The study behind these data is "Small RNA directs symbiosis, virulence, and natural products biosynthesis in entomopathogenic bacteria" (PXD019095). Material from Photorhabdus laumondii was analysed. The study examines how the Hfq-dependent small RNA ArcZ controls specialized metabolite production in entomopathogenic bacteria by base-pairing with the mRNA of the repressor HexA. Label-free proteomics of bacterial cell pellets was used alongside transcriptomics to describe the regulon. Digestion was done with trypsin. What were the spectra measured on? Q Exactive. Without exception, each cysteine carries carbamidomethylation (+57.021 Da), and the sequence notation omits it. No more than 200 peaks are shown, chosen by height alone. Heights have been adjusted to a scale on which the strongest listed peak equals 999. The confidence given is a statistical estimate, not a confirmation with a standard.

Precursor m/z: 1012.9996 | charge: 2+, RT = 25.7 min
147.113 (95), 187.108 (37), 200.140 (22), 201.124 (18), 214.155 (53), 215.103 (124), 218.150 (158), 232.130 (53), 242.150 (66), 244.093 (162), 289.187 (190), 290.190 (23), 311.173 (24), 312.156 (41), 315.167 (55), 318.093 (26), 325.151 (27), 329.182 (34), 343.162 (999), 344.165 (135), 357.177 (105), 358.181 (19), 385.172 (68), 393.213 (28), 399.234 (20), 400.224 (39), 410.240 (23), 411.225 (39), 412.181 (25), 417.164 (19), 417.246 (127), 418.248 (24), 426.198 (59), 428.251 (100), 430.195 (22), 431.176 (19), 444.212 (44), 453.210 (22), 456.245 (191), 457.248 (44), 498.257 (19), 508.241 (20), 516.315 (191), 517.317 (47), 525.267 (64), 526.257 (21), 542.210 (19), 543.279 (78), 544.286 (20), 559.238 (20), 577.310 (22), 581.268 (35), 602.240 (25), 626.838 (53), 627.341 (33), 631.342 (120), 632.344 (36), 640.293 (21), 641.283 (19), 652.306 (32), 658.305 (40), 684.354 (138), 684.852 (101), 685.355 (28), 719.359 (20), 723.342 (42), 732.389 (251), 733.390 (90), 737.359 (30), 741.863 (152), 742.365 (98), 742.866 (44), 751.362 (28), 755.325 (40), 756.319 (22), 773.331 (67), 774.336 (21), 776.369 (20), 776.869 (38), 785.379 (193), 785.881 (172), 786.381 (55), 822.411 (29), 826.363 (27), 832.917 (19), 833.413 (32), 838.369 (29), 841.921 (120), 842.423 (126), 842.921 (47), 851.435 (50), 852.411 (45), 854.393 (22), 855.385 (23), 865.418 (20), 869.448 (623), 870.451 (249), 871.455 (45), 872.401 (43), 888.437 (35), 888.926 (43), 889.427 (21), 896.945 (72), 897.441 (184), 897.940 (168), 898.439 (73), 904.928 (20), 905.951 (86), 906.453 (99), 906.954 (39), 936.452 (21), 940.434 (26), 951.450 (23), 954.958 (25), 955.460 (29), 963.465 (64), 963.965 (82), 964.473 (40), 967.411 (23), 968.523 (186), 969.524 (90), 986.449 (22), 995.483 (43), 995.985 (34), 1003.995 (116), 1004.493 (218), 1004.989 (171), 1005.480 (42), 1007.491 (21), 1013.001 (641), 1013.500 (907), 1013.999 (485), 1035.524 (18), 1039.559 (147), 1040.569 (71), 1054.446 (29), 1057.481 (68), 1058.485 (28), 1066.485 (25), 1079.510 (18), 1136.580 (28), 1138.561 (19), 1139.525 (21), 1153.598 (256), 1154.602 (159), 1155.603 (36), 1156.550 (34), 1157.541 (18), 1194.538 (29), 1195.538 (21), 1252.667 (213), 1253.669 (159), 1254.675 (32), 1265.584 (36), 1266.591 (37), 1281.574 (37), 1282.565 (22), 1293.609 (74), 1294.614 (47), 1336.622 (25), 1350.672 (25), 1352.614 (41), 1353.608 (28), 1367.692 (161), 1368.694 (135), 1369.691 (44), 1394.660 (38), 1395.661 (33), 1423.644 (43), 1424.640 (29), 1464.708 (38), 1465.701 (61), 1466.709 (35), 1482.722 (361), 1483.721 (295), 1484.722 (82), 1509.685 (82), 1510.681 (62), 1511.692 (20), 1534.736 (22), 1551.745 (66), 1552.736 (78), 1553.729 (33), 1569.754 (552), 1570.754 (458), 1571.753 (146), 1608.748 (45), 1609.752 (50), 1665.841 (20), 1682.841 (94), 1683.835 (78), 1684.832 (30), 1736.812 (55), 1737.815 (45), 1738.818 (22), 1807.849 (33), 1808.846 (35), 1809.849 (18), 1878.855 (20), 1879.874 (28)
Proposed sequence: VDQLSN[+0.9840]DVNAVHTDVQAAK - 99%
Modifications: deamidation on N6
Monoisotopic mass: 2023.9811 Da
Share of listed intensity explained: 90%
Backbone bonds with an ion: 18 of 18
Source protein: Major outer membrane lipoprotein Lpp (lpp, Q7N3U8)
Residues: 41-59
Neutral mass: 2023.985 Da
Labelled peaks:
* 147.113 = y1+
* 218.150 = y2+
* 289.187 = y3+
* 417.246 = y4+
* 516.315 = y5+
* 631.342 = y6+
* 732.389 = y7+
* 869.448 = y8+
* 968.523 = y9+
* 1039.559 = y10+
* 1153.598 = y11+
* 1252.667 = y12+
* 626.838 = y12++
* 1367.692 = y13+
* 684.354 = y13++
* 1482.722 = y14+
* 741.863 = y14++
* 1569.754 = y15+
* 785.379 = y15++
* 1682.841 = y16+
* 841.921 = y16++
* 905.951 = y17++
* 963.465 = y18++
* 215.103 = b2+
* 343.162 = b3+
* 456.245 = b4+
* 543.279 = b5+
* 658.305 = b6+
* 773.331 = b7+
* 872.401 = b8+
* 986.449 = b9+
* 1057.481 = b10+
* 1156.550 = b11+
* 1293.609 = b12+
* 1394.660 = b13+
* 1509.685 = b14+
* 1608.748 = b15+
* 1736.812 = b16+
* 1807.849 = b17+
* 200.140 = y2-H2O+
* 201.124 = y2-NH3+
* 399.234 = y4-H2O+
* 400.224 = y4-NH3+
* 851.435 = y8-H2O+
* 1136.580 = y11-NH3+
* 1350.672 = y13-NH3+
* 1464.708 = y14-H2O+
* 1465.701 = y14-NH3+
* 1551.745 = y15-H2O+
* 1552.736 = y15-NH3+
* 776.369 = y15-H2O++
* 776.869 = y15-NH3++
* 832.917 = y16-H2O++
* 833.413 = y16-NH3++
* 896.945 = y17-H2O++
* 897.441 = y17-NH3++
* 954.958 = y18-NH3++
* 325.151 = b3-H2O+
* 525.267 = b5-H2O+
* 640.293 = b6-H2O+
* 641.283 = b6-NH3+
* 854.393 = b8-H2O+
* 1139.525 = b11-NH3+
* 187.108 = a2+
* 315.167 = a3+
* 428.251 = a4+
* 1003.995 = precursor-H2O++
* 1004.493 = precursor-NH3++
* 1013.001 = precursor++
* 214.155 = QL-CO internal
* 242.150 = QL internal
* 244.093 = DQ internal
* 311.173 = QLS-H2O internal
* 318.093 = SN[+0.9840]D internal
* 329.182 = QLS internal
* 357.177 = DQL internal
* 417.164 = SN[+0.9840]DV internal
* 431.176 = LSN[+0.9840]D internal
* 444.212 = DQLS internal
* 453.210 = VHTD internal
* 290.190 = y3+ isotope
* 344.165 = b3+ isotope
* 358.181 = DQL internal isotope
* 418.248 = y4+ isotope
* 457.248 = b4+ isotope
* 517.317 = y5+ isotope
* 544.286 = b5+ isotope
* 627.341 = y12++ isotope
* 632.344 = y6+ isotope
* 684.852 = y13++ isotope
* 685.355 = y13++ 2nd isotope
* 733.390 = y7+ isotope
* 742.365 = y14++ isotope
* 742.866 = y14++ 2nd isotope
* 774.336 = b7+ isotope
* 785.881 = y15++ isotope
* 786.381 = y15++ 2nd isotope
* 842.423 = y16++ isotope
* 842.921 = y16++ 2nd isotope
* 855.385 = b8-H2O+ isotope
* 870.451 = y8+ isotope
* 871.455 = y8+ 2nd isotope
* 897.940 = y17-NH3++ isotope
* 898.439 = y17-NH3++ 2nd isotope
* 906.453 = y17++ isotope
* 906.954 = y17++ 2nd isotope
* 955.460 = y18-NH3++ isotope
* 963.965 = y18++ isotope
* 964.473 = y18++ 2nd isotope
* 969.524 = y9+ isotope
* 1004.989 = precursor-NH3++ isotope
* 1005.480 = precursor-NH3++ 2nd isotope
* 1013.500 = precursor++ isotope
* 1013.999 = precursor++ 2nd isotope
* 1040.569 = y10+ isotope
* 1058.485 = b10+ isotope
* 1154.602 = y11+ isotope
* 1155.603 = y11+ 2nd isotope
* 1157.541 = b11+ isotope
* 1253.669 = y12+ isotope
* 1254.675 = y12+ 2nd isotope
* 1294.614 = b12+ isotope
* 1368.694 = y13+ isotope
* 1369.691 = y13+ 2nd isotope
* 1395.661 = b13+ isotope
* 1466.709 = y14-NH3+ isotope
* 1483.721 = y14+ isotope
* 1484.722 = y14+ 2nd isotope
* 1510.681 = b14+ isotope
* 1511.692 = b14+ 2nd isotope
* 1553.729 = y15-NH3+ isotope
* 1570.754 = y15+ isotope
* 1571.753 = y15+ 2nd isotope
* 1609.752 = b15+ isotope
* 1683.835 = y16+ isotope
* 1684.832 = y16+ 2nd isotope
* 1737.815 = b16+ isotope
* 1738.818 = b16+ 2nd isotope
* 1808.846 = b17+ isotope
* 1809.849 = b17+ 2nd isotope